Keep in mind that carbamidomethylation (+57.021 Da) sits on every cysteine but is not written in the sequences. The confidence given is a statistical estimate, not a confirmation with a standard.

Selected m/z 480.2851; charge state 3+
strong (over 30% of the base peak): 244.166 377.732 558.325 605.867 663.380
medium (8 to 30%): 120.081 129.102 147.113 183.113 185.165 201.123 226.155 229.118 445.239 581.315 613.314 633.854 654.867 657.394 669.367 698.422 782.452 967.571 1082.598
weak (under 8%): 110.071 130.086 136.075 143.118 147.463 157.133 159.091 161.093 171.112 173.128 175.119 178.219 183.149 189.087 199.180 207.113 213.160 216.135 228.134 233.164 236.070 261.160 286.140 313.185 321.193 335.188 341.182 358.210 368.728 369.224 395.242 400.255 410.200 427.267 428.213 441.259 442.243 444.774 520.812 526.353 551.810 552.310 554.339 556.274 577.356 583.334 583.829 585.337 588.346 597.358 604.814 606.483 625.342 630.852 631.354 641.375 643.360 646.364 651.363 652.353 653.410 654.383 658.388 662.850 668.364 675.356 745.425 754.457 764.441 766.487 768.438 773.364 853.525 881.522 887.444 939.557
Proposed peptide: LDGIRNIVLSNPK
Certainty: 0.99
Mods: none | Elemental formula: C63H111N19O19 | Calculated monoisotopic mass: 1437.8304 Da | Error: +2.2 ppm | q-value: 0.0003
Interpreted peaks: 605.867 [y11 2+], 663.380 [y12 2+], 558.325 [y5], 244.166 [y2], 129.102 [y1-H2O], 669.367 [b6], 782.452 [b7], 201.123 [a2], 657.394 [y6], 445.239 [y4], 229.118 [b2], 185.165 [internal IV-CO], 147.113 [y1], 226.155 [y2-H2O], 654.867 [y12-NH3 2+], 881.522 [b8], 520.812 [y9 2+], 754.457 [a7], 358.210 [y3], 143.118 [internal GI-CO], 641.375 [a6], 658.388 [y6 iso1], 597.358 [y11-NH3 2+], 213.160 [internal IV], 651.363 [b6-H2O], 764.441 [b7-H2O], 130.086 [y1-NH3], 335.188 [b6 2+], 853.525 [a8], 341.182 [y3-NH3], 286.140 [b3], 441.259 [b8 2+], 428.213 [y4-NH3], 228.134 [internal NI], 171.112 [internal GI], 442.243 [internal DGIR], 577.356 [y10 2+]

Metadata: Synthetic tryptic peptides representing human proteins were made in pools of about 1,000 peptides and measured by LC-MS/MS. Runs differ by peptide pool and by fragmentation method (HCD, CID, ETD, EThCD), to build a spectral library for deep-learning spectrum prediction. Peptides were fragmented with HCD and the spectra were recorded on Orbitrap Fusion ETD. Sample: chemically synthesised peptides.